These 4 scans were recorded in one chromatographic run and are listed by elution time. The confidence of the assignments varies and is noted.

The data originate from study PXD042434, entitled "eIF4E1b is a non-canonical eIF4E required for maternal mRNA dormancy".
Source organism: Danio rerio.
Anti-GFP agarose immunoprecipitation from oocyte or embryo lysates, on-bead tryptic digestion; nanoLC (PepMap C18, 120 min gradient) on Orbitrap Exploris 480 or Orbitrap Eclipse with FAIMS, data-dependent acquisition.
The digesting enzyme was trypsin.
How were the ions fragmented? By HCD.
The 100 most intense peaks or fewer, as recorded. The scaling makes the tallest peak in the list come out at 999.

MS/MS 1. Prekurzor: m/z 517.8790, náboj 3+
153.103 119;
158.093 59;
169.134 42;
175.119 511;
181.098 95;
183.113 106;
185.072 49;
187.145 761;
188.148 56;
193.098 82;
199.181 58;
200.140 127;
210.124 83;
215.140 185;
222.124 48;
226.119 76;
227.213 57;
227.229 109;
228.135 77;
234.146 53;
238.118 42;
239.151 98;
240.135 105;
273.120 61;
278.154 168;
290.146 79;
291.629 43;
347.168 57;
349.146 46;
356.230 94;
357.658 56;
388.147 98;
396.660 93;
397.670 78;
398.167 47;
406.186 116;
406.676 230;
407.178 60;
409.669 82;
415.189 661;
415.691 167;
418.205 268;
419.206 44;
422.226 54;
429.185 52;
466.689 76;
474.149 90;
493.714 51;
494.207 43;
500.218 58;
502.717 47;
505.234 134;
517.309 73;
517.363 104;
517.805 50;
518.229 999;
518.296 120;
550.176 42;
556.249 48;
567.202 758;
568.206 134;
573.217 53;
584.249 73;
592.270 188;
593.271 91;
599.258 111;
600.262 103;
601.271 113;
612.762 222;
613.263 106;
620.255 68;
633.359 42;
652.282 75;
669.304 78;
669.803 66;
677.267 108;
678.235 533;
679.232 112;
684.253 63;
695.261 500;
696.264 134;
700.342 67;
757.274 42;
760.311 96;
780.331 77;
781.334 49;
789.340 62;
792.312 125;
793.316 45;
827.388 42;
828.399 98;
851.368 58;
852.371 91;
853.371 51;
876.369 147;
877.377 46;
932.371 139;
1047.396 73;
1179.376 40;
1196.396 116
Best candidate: KQVC[+45.9877]DGT[-18.0106]PQC[+45.9877]QDR (confidence 0.40)
Identified fragments: 153.103 int. T[-18.0106]P-CO, 158.093 y1-NH3, 175.119 y1, 181.098 int. T[-18.0106]P, 200.140 int. QV-CO, 226.119 int. PQ, 228.135 int. QV, 238.118 int. GT[-18.0106]P, 239.151 b2-H2O, 240.135 b2-NH3, 273.120 y2-NH3, 290.146 y2, 356.230 b3, 388.147 y6-NH3++, 396.660 y6++, 418.205 y3, 419.206 y3 13C, 429.185 b8++, 466.689 y8++, 550.176 y4-NH3, 567.202 y4, 568.206 y4 13C, 620.255 b5, 678.235 y5-NH3, 679.232 y5-NH3 13C, 695.261 y5, 696.264 y5 13C, 760.311 b7, 792.312 y6, 793.316 y6 13C, 932.371 y8, 1047.396 y9, 1179.376 y10-NH3, 1196.396 y10

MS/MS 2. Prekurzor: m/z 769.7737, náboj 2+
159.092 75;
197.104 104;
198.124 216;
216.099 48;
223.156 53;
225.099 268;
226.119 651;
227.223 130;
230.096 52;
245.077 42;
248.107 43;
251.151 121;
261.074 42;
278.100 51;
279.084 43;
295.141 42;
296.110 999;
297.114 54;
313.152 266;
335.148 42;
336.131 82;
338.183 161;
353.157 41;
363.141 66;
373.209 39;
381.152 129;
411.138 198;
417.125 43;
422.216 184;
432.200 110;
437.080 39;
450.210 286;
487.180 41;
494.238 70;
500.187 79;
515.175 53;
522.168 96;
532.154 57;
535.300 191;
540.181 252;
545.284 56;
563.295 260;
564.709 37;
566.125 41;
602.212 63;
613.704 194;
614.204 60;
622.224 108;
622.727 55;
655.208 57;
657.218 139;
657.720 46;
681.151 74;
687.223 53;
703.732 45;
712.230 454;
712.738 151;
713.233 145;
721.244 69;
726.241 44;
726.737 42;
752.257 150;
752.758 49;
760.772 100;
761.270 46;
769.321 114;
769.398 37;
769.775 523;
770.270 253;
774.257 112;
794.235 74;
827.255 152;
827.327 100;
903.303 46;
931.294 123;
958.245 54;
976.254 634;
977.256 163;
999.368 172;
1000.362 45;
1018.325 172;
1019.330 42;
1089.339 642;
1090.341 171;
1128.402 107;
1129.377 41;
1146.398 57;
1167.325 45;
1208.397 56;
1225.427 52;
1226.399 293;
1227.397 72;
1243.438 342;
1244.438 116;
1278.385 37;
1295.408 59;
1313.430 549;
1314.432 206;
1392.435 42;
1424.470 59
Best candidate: PQSHLC[+45.9877]DGDEDC[+45.9877]K (confidence 0.90)
Protein: Uncharacterized protein si:dkey-88l16.3 isoform X1 (si:dkey-88l16.3, A0AC58GLH5)
Identified fragments: 197.104 int. SH-CO, 198.124 a2, 216.099 int. QS, 223.156 int. HL-CO, 225.099 int. SH, 226.119 b2, 245.077 int. DE, 251.151 int. HL, 278.100 y2-H2O, 279.084 y2-NH3, 295.141 b3-H2O, 296.110 y2, 297.114 y2 13C, 313.152 b3, 335.148 int. QSH-H2O, 338.183 int. SHL, 353.157 int. QSH, 411.138 y3, 417.125 int. DGDE, 422.216 a4, 432.200 b4-H2O, 437.080 int. C[+45.9877]DGD, 450.210 b4, 487.180 int. SHLC[+45.9877], 500.187 b9++, 515.175 int. HLC[+45.9877]D, 522.168 y4-H2O, 535.300 a5, 540.181 y4, 545.284 b5-H2O, 563.295 b5, 564.709 b10++, 613.704 y10++, 614.204 y10++ 13C, 622.224 b11++, 622.727 b11++ 13C, 655.208 y5, 657.218 y11++, 657.720 y11++ 13C, 712.230 y6, 713.233 y6 13C, 721.244 y12++, 760.772 parent-H2O++, 761.270 parent-H2O++ 13C, 769.775 parent++, 770.270 parent++ 13C, 827.255 y7, 827.327 b7, 958.245 y8-H2O, 976.254 y8, 977.256 y8 13C, 999.368 b9, 1089.339 y9, 1090.341 y9 13C, 1128.402 b10, 1208.397 y10-H2O, 1225.427 b11-H2O, 1226.399 y10, 1227.397 y10 13C, 1243.438 b11, 1244.438 b11 13C, 1295.408 y11-H2O, 1313.430 y11, 1314.432 y11 13C, 1392.435 b12, 1424.470 y12-NH3

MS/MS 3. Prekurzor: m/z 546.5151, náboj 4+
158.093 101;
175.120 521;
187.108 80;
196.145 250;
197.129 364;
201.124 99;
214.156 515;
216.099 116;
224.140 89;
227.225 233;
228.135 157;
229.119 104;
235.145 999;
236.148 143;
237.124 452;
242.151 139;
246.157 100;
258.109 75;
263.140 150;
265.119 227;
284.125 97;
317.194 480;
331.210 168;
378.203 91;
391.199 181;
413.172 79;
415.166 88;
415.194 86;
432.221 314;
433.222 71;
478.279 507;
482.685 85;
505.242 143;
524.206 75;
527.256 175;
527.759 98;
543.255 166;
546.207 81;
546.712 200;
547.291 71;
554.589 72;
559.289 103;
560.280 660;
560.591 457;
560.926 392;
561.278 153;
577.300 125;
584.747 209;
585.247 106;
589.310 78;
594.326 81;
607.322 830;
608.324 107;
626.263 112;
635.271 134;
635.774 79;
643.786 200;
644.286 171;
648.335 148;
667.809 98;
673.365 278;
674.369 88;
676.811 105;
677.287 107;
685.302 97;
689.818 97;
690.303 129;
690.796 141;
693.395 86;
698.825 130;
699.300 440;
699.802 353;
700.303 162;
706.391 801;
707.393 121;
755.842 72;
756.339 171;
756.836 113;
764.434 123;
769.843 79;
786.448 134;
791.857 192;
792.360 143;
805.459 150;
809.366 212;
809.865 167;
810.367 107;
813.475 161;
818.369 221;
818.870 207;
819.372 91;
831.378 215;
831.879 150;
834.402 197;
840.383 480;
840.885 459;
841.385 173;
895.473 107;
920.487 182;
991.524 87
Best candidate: unidentified

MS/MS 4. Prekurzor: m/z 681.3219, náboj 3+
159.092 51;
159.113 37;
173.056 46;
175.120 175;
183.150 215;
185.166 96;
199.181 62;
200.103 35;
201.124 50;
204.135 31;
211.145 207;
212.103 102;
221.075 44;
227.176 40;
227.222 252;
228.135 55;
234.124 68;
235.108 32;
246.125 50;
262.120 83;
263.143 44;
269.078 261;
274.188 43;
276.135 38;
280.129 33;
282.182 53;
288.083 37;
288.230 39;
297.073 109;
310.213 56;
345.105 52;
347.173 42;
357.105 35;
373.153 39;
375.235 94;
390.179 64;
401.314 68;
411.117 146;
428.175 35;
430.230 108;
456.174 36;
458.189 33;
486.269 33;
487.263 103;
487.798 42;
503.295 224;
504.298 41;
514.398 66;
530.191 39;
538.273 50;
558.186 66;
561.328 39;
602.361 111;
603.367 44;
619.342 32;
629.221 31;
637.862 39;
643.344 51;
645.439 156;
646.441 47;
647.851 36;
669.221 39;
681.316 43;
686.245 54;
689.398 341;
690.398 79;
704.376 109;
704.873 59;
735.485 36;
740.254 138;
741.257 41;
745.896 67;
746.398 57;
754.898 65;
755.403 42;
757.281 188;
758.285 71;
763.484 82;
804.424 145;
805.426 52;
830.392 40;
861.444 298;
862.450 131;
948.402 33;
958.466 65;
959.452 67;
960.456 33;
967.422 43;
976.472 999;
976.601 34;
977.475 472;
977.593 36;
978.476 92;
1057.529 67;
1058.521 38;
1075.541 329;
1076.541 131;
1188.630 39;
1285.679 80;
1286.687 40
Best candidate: C[+45.9877]FNFQAPLVN[+0.9840]GDSVQTVR (confidence 0.90)
Identified fragments: 173.056 int. N[+0.9840]G, 175.120 y1, 183.150 int. PL-CO, 200.103 int. QA, 201.124 int. TV, 211.145 int. PL, 228.135 int. VQ, 234.124 int. FN-CO, 262.120 int. FN, 269.078 a2, 274.188 y2, 276.135 int. FQ, 282.182 int. APL, 288.083 int. N[+0.9840]GD, 297.073 b2, 310.213 int. PLV, 347.173 int. FQA, 375.235 y3, 390.179 int. NFQ, 411.117 b3, 486.269 y4-NH3, 503.295 y4, 504.298 y4 13C, 530.191 a4, 538.273 y10++, 558.186 b4, 602.361 y5, 603.367 y5 13C, 643.344 y12++, 669.221 b5-NH3, 686.245 b5, 689.398 y6, 690.398 y6 13C, 740.254 b6-NH3, 741.257 b6-NH3 13C, 757.281 b6, 758.285 b6 13C, 804.424 y7, 805.426 y7 13C, 861.444 y8, 862.450 y8 13C, 958.466 y9-H2O, 959.452 y9-NH3, 960.456 y9-NH3 13C, 967.422 b8, 976.472 y9, 977.475 y9 13C, 978.476 y9 13C2, 1057.529 y10-H2O, 1075.541 y10, 1076.541 y10 13C, 1188.630 y11, 1285.679 y12, 1286.687 y12 13C